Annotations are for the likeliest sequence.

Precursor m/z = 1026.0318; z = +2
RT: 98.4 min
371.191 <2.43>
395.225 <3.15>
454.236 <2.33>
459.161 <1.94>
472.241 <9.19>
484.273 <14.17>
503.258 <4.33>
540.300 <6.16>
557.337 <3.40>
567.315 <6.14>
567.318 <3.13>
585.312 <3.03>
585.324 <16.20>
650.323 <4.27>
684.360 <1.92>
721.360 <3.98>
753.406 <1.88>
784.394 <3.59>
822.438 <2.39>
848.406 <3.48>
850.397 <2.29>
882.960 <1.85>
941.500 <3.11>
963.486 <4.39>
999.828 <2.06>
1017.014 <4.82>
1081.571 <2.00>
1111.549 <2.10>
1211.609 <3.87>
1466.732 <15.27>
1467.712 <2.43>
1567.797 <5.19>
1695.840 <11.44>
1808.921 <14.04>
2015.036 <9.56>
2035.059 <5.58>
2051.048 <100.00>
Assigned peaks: [(503.258, "y5"), (650.323, "y6 +F"), (721.360, "y7 +A"), (850.397, "y8 +E"), (963.486, "y9 +L"), (1211.609, "y11 +TF"), (1466.732, "y14 +PAS"), (1567.797, "y15 +T"), (784.394, "y15 2+"), (1695.840, "y17 +GA"), (848.406, "y17 2+"), (1808.921, "y18 +I"), (484.273, "b5"), (585.324, "b6 +T"), (753.406, "b8 +PA"), (941.500, "b10 +ST"), (395.225, "b4-H2O"), (567.315, "b6-H2O"), (822.438, "b9-H2O"), (1017.014, "precursor-H2O 2+"), (2051.048, "precursor")]
Candidate: ELIGATPASTFLEAFGN(+0.98)GVR [fairly high, 90%]
PTMs: deamidation on N17 | Chemical formula: C92H143N23O30 | Mass error: +5.8 ppm | Share of listed intensity explained: 79% | Bond coverage: 12 of 19 | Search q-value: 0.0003 | Order not fixed by the main ion series: E1-L2, G4-A5, P7-A8, G16-R20

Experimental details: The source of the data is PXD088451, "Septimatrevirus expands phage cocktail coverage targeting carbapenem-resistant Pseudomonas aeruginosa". Proteins extracted in SDT buffer at 95°C, FASP digestion with trypsin, peptides extracted with formic acid/acetonitrile into PEG-preloaded vials; nanoLC (RSLC, 2-column, 108 min) DDA on timsTOF HT. The peptides result from digestion with trypsin. Spectrometer: timsTOF HT.